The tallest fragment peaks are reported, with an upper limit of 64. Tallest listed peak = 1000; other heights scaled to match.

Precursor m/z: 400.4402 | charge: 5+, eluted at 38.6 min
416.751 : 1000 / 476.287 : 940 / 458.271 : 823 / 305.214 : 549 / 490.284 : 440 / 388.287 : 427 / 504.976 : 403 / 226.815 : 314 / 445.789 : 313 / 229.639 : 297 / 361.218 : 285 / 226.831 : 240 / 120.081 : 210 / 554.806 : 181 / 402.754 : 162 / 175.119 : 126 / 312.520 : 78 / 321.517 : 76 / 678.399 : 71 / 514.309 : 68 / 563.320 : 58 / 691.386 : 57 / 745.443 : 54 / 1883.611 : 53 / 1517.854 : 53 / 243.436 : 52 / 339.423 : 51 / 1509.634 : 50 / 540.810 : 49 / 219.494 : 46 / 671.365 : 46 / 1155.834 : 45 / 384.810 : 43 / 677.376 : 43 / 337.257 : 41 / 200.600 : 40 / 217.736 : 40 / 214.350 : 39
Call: K(+304.21)RENFEK(+304.21)PSVR - 90%
Error: -1.1 ppm
Cleavages seen: 6 of 10
Organism: Bdellovibrio bacteriovorus
Neutral mass: 1997.165 Da
Residues the ladder does not order: K1-N4, S9-V10
Peak identities:
416.751 : 1000 "b4++" / 476.287 : 940 "?" / 458.271 : 823 "y4" / 305.214 : 549 "cleaved tag" / 490.284 : 440 "b5++" / 388.287 : 427 "?" / 504.976 : 403 "?" / 226.815 : 314 "?" / 445.789 : 313 "y5++" / 229.639 : 297 "y4++" / 361.218 : 285 "y3" / 226.831 : 240 "?" / 120.081 : 210 "immonium F" / 554.806 : 181 "b6++" / 402.754 : 162 "?" / 175.119 : 126 "y1" / 312.520 : 78 "?" / 321.517 : 76 "?" / 678.399 : 71 "?" / 514.309 : 68 "b7+++" / 563.320 : 58 "?" / 691.386 : 57 "?" / 745.443 : 54 "?" / 1883.611 : 53 "?" / 1517.854 : 53 "?" / 243.436 : 52 "?" / 339.423 : 51 "?" / 1509.634 : 50 "?" / 540.810 : 49 "?" / 219.494 : 46 "?" / 671.365 : 46 "?" / 1155.834 : 45 "?" / 384.810 : 43 "?" / 677.376 : 43 "?" / 337.257 : 41 "?" / 200.600 : 40 "?" / 217.736 : 40 "?" / 214.350 : 39 "?"

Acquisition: Proteolysis was carried out with trypsin. Run on Orbitrap Fusion Lumos.